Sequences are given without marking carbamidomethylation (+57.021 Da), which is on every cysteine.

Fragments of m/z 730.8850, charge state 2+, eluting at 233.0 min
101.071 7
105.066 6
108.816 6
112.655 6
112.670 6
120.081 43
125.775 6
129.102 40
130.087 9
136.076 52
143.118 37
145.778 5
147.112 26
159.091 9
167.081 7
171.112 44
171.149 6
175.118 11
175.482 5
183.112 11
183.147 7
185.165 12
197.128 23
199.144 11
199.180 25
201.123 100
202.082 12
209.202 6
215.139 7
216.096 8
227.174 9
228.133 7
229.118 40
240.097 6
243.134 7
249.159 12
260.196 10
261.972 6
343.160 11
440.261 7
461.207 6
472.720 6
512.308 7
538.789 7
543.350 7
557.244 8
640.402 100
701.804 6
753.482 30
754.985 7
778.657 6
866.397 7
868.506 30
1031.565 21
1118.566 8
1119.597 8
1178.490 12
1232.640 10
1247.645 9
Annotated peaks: 147.112 is y1 +K, 260.196 is y2 +I, 543.350 is y5 +PSV, 640.402 is y6 +P, 753.482 is y7 +L, 868.506 is y8 +D, 1031.565 is y9 +Y, 1232.640 is y11 +NS, 229.118 is b2 +DI, 343.160 is b3 +N, 129.102 is y1-H2O, 130.087 is y1-NH3, 201.123 is a2, 202.082 is int NS, 228.133 is int IN, 136.076 is Y immonium
Match: DINSYDLPPSVIK
Posterior probability: 0.99
Formula: C66H105N15O22
Intensity explained: 53%
Bonds covered: 9 of 12
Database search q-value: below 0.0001
Protein: TraB domain-containing protein (TRIADDRAFT_56379, B3RXZ0)
Location: 45-57
Order not shown by the fragments: D1-I2, P9-V11

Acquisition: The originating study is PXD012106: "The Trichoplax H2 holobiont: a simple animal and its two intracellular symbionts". The origin of the sample is Trichoplax sp. H2. The sample: material: whole animals. The protein sample was treated with trypsin for digestion. Instrument used: Q Exactive. Fragmentation used: HCD.